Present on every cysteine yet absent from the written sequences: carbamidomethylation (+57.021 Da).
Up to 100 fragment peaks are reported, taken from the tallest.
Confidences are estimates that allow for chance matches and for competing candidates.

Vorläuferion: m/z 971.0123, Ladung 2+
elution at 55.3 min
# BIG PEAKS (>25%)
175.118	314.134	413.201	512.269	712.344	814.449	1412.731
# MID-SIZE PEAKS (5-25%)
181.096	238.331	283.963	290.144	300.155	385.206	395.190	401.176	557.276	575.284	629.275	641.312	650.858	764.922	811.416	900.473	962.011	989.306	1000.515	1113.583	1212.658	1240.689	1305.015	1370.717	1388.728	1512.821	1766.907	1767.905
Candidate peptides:
- [Acetyl]-VGDVVEAVILTLDREDR (prob. 90%)
Elemental formula: C83H141N23O30
Error: -5.9 ppm
Bond coverage: 10 of 16
Protein match: 30S ribosomal protein S1 (rpsA, A5FG81)
Residues: 349-365
Order not shown by the fragments: G2-D3, I9-D13, R14-E15
Identified fragments:
  175.12 y1 +R
  290.14 y2 +D
  575.28 y4 +RE
  650.86 y11++
  764.92 y13++ +VE
  814.45 y14++ +V
  900.47 y16++ +GD
  314.13 b3 +[Acetyl]-VGD
  413.20 b4 +V
  512.27 b5 +V
  641.31 b6 +E
  712.34 b7 +A
  811.42 b8 +V
  1766.91 b16
  401.18 y3-H2O
  557.28 y4-H2O
  1113.58 y9-NH3
  1212.66 y10-NH3
  1412.73 y12-NH3
  181.10 b2-H2O
  395.19 b4-H2O
  385.21 a4
  962.01 prec-H2O++
  300.16 int. VEA
  1767.91 b16 isotope

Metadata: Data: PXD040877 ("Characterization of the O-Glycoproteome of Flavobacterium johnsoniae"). Taxonomy: Flavobacterium johnsoniae UW101. Proteins were subjected to digestion with trypsin. Mass spectrometer used: Orbitrap Fusion Lumos.